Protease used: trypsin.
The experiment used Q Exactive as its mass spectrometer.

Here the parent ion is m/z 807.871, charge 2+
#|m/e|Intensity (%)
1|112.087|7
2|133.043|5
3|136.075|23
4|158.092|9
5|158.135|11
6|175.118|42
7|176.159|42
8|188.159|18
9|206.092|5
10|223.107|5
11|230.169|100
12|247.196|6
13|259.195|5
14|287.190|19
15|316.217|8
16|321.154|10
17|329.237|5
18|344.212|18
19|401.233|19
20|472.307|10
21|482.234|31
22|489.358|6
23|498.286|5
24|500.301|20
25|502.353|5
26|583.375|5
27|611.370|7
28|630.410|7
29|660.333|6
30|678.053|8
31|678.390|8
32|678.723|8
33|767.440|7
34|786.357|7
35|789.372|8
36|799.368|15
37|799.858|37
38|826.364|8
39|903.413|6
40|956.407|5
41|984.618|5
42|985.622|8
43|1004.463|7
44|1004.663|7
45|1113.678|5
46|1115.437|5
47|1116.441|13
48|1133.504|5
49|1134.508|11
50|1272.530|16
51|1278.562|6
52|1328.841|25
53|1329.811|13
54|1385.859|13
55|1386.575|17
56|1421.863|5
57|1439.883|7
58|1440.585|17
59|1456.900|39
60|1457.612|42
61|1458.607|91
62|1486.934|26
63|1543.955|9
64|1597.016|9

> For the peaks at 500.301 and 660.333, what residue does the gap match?
Spacing 160.032 -> cysteine (C) with carbamidomethylation, residue mass 160.031.

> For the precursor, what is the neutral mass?
It is 1613.727 Da, since (m/z − 1.00728) × 2 gives that value.

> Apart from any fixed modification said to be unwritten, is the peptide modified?
Yes, a TMT 6/10/11-plex tag on the N-terminus and carbamidomethylation on C4.

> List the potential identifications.
[TMT6plex]-NGVC[Carbamidomethyl]ENTEGSYR (prob. 99%)

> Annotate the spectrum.
112.087 [R-NH3 immonium] | 133.043 [C(cam) immonium] | 136.075 [Y immonium] | 158.092 [y1-NH3] | 175.118 [y1] | 230.169 [cleaved tag] | 316.217 [a1] | 321.154 [y2-NH3] | 344.212 [b1] | 401.233 [b2] | 472.307 [a3] | 482.234 [y4] | 500.301 [b3] | 660.333 [b4] | 789.372 [b5] | 826.364 [y7] | 903.413 [b6] | 1004.463 [b7] | 1115.437 [y9] | 1133.504 [b8]

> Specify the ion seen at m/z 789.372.
The ion b5 accounts for m/z 789.372: the first 5 residues (NGVCE), charge 1+.